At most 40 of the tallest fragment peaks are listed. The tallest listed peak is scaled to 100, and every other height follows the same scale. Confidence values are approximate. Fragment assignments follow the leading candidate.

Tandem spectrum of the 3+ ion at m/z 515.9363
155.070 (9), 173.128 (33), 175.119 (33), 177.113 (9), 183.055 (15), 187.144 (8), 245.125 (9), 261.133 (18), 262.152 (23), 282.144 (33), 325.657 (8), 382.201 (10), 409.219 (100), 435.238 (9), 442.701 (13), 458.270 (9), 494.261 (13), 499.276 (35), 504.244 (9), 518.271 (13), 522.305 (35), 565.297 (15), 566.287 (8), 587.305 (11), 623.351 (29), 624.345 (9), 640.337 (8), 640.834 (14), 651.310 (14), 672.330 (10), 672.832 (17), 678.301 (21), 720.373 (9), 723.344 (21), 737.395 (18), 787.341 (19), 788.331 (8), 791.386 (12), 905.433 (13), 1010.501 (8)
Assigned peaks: 175.119: y1, 262.152: y2, 409.219: y3, 522.305: y4, 623.351: y5, 737.395: y6, 1010.501: y8, 245.125: y2-NH3, 720.373: y6-NH3, 905.433: b7-H2O, 504.244: b8-NH3++
Peptide call: (carb)-QKVHC(cam)LNTLFSR (prob. 99%)
Mass error: -0.7 ppm
Matched intensity: 40%
Bond coverage: 7 of 11
Taxon: Homo sapiens

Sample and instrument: The sample was sourced from Homo sapiens. Protease for the digest: trypsin. Fragmentation mode: HCD.